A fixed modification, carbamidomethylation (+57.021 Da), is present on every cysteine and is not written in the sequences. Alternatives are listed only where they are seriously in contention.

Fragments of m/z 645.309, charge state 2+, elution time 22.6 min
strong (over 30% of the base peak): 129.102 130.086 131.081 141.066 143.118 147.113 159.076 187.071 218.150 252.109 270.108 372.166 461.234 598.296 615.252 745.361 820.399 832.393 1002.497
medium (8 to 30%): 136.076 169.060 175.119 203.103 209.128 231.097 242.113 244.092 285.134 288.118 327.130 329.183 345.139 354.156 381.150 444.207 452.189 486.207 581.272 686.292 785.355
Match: GTEGLSFHNEAK
How sure: 99%
Alternative assignments: n/a
Modifications: none
Chemical formula: C55H84N16O20
Calculated monoisotopic mass: 1288.6048 Da
Cleavages seen: 9 of 11
Protein: Secreted 5'-nucleotidase (PMI0047, B4F2Y3)
Protein positions: 195-206
Protein's organism: Proteus mirabilis
Residues whose order the peaks leave open: G1-T2, N9-E10
Identified fragments:
y1-H2O 129.102
y1-NH3 130.086
a2 131.081
b2-H2O 141.066
y1 147.113
b2 159.076
internal EG-H2O 169.060
internal EG 187.071
internal TE-CO 203.103
y2 218.150
internal TE 231.097
internal NE 244.092
internal HN 252.109
b3-H2O 270.108
internal FH 285.134
b3 288.118
b4-H2O 327.130
y3-H2O 329.183
b4 345.139
internal SFH-H2O 354.156
internal SFH 372.166
internal HNE 381.150
y4-NH3 444.207
internal HNEA 452.189
y4 461.234
internal SFHN 486.207
y5-NH3 581.272
y5 598.296
y6 745.361
y7 832.393
y9 1002.497

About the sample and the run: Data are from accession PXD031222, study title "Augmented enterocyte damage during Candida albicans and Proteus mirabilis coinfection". The study covers Candida albicans and Proteus mirabilis HI4320. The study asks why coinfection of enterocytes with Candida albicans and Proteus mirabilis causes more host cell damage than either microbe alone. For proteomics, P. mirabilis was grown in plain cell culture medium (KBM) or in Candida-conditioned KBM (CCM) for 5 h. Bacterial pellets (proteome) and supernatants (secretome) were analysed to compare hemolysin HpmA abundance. The sample was digested using trypsin. The data come from Q Exactive HF.